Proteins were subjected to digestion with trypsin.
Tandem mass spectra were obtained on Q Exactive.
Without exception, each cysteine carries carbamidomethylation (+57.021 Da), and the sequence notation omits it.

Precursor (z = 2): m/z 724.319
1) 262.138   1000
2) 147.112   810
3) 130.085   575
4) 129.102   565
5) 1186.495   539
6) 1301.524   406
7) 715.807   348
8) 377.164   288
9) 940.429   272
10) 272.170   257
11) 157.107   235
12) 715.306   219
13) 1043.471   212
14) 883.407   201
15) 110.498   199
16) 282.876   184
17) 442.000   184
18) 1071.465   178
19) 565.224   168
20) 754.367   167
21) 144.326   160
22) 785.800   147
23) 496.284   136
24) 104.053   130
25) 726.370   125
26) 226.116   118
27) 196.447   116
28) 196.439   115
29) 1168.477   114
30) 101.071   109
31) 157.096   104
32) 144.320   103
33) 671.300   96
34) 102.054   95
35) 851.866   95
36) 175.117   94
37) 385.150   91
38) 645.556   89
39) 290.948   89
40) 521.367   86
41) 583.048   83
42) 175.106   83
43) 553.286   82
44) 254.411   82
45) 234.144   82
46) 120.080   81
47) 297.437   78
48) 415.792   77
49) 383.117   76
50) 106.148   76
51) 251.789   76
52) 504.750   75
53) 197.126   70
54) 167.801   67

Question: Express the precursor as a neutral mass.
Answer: The neutral mass is 1446.623 Da, from (m/z − 1.00728) × 2.

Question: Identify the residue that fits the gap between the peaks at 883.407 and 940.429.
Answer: Gap of 57.022 observed, consistent with residue mass 57.021 for glycine (G).

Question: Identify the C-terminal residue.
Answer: K, that is, lysine.

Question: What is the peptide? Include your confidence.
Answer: RPIEEEEGMDDK (almost certain)

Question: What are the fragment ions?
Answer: 262.14: y2 | 147.11: y1 | 130.09: y1-NH3 | 129.10: y1-H2O | 1186.50: b10 | 1301.52: b11 | 715.81: parent-NH3 2+ | 377.16: y3 | 940.43: b8 | 715.31: parent-H2O 2+ | 1043.47: a9 | 883.41: b7 | 1071.47: b9 | 565.22: y5 | 754.37: b6 | 496.28: b4 | 104.05: immonium M | 726.37: a6 | 1168.48: b10-H2O | 102.05: immonium E

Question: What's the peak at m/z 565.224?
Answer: The signal at m/z 565.224 corresponds to y5, namely the last 5 residues (GMDDK), charge 1+.

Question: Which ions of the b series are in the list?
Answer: b4, b6, b7, b8, b9, b10 and b11.